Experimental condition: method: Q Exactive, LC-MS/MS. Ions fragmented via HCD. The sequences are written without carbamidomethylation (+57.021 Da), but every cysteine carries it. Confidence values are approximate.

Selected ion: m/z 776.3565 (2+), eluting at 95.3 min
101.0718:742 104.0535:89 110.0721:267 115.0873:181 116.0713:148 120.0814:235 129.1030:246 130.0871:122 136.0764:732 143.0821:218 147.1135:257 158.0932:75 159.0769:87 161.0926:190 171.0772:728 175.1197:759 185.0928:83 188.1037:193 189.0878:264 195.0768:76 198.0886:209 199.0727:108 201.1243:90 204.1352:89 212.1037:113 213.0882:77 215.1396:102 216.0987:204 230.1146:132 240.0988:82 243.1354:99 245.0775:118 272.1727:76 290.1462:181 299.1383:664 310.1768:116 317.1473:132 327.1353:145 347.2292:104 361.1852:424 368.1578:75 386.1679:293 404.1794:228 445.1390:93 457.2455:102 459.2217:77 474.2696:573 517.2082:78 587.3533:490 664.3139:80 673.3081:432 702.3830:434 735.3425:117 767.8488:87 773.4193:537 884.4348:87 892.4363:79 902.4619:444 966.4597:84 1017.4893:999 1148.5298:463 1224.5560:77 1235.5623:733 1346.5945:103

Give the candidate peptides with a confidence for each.
STQSMDEADILADR (0.99)

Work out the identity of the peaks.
{"y9": 1017.4893, "y1": 175.1197, "imm(Q)": 101.0718, "y11": 1235.5623, "b2-H2O": 171.0772, "b3-H2O": 299.1383, "y4": 474.2696, "y7": 773.4193, "y5": 587.3533, "y10": 1148.5298, "y8": 902.4619, "y6": 702.3830, "y12-H2O²⁺": 673.3081, "y3": 361.1852, "b4-H2O": 386.1679, "b2": 189.0878, "b4": 404.1794, "int QS-H2O": 198.0886, "int QS": 216.0987, "int QS-CO": 188.1037, "a2": 161.0926, "y2": 290.1462, "int TQ": 230.1146, "b3": 317.1473, "int DE": 245.0775, "int TQ-H2O": 212.1037, "y12-NH3": 1346.5945, "y4-NH3": 457.2455, "imm(M)": 104.0535, "p-NH3²⁺": 767.8488, "b5-H2O": 517.2082, "y1-NH3": 158.0932}

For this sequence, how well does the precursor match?
A theoretical m/z of 776.3514 puts the error at +6.6 ppm.

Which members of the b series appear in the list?
b2, b3 and b4.

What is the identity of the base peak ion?
Ion y9 is the peak at m/z 1017.4893: the last 9 residues (DEADILADR), charge 1+.

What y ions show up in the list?
y1, y2, y3, y4, y5, y6, y7, y8, y9, y10 and y11.